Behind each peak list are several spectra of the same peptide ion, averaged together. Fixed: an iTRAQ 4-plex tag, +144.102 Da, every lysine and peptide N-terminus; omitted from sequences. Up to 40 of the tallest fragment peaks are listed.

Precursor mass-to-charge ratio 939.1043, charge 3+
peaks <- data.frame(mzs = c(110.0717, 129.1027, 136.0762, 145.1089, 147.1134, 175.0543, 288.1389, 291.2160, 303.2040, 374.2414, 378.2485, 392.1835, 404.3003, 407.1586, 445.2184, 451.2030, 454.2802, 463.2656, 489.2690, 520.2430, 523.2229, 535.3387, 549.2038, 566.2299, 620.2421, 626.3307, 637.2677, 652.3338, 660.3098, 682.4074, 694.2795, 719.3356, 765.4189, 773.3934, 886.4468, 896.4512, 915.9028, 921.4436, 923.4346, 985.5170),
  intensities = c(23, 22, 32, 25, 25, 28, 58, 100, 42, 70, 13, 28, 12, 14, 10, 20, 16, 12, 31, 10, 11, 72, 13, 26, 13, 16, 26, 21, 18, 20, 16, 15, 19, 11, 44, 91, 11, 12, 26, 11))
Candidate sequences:
* GNETNINQGNHNFMDVPYYGDK [90%]
Formula: C116[13C]6H179N33[15N]2O40S
Calculated mass: 2814.2911 Da
Explained intensity: 30%
Bond coverage: 9 of 21
Order taken from the database: G1-E3, T4-N5, N7-N12, F13-D15, P17-Y18, G20-D21
Fragment matches:
110.0717	imm. H
136.0762	imm. Y
145.1089	intact tag
291.2160	y1
445.2184	b3
463.2656	y3
626.3307	y4
660.3098	b5
719.3356	b12^2+
773.3934	b6
886.4468	y6
915.9028	b15^2+
985.5170	y7

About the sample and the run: The origin of the sample is Plasmodium falciparum. Precursor fragmentation: HCD.